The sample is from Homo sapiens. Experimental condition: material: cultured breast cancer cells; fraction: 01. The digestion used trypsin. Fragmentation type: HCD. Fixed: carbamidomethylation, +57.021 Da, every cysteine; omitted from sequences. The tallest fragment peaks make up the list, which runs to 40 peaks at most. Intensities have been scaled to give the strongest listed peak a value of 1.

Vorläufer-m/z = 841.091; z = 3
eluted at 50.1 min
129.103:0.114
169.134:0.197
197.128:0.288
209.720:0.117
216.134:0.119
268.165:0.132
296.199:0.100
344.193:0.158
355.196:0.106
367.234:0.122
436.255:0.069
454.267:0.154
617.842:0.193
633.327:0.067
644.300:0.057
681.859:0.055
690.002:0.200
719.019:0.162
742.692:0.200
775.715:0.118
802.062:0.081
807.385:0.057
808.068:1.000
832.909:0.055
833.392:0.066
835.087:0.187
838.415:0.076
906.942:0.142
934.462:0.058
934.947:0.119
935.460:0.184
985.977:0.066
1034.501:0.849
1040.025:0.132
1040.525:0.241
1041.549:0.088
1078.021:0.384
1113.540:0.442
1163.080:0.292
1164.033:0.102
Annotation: {"y16(2+)": 838.415, "y17(2+) +H": 906.942, "y19(2+) +SA": 985.977, "y20(2+) +P": 1034.501, "y21(2+) +S": 1078.021, "y22(2+) +A": 1113.540, "y22(3+)": 742.692, "y23(2+) +V": 1163.080, "y23(3+)": 775.715, "y24(3+) +P": 808.068, "b2 +VP": 197.128, "b3 +V": 296.199, "b4 +A": 367.234, "b5 +S": 454.267, "b5-H2O": 436.255, "b20-H2O(2+)": 935.460, "a2": 169.134, "precursor-H2O(3+)": 835.087, "int. PVA": 268.165, "int. PVAS": 355.196}
Peptide: VPVASPSAHNISSSGGAPDRTNFPR
Conf.: fairly confident
Chemical formula: C107H169N35O36; Intensity explained: 70%; Protein match: Serine/threonine-protein kinase MARK2 (MARK2, Q7KZI7); Location: 565-589; Species: Homo sapiens; Residues the ladder does not order: S7-A8, N10-R25